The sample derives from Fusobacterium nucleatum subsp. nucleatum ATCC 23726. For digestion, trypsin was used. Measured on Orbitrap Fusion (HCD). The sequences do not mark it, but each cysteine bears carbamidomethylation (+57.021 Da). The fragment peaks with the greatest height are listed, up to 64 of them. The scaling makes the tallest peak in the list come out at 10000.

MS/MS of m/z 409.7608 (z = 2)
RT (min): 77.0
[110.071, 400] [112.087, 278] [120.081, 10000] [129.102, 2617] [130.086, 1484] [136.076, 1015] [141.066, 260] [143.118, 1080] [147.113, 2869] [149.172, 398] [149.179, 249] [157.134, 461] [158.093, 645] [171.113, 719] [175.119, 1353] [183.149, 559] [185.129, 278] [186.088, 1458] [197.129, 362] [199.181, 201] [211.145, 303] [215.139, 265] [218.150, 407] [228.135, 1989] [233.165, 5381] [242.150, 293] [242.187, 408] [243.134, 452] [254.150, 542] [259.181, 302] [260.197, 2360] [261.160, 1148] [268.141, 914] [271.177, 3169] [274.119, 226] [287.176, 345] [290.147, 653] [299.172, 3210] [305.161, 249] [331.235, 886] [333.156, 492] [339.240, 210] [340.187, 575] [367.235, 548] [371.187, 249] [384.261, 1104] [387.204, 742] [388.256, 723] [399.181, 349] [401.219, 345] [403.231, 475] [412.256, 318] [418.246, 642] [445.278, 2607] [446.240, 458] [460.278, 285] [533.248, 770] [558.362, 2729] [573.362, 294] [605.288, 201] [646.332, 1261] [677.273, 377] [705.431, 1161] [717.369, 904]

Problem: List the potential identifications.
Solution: IFLGGALK
How sure: 0.99
Also possible: -

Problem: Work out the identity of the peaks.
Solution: 120.081 F immonium; 129.102 y1-18; 130.086 y1-17; 143.118 internal-LG-28; 147.113 y1; 157.134 internal-AL-28; 171.113 internal-LG; 185.129 internal-AL; 186.088 internal-GGA; 228.135 internal-LGG; 233.165 a2; 242.150 internal-GAL; 242.187 y2-18; 260.197 y2; 261.160 b2; 299.172 internal-LGGA; 331.235 y3; 388.256 y4; 445.278 y5; 558.362 y6; 705.431 y7

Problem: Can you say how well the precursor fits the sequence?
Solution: With a calculated m/z of 409.7604, the error comes to +1.1 ppm.

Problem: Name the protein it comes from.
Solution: AAA-ATPase-like domain-containing protein (HMPREF0397_0320, D5RAT5), residues 197 to 204.

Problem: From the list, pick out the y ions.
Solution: y1, y2, y3, y4, y5, y6 and y7.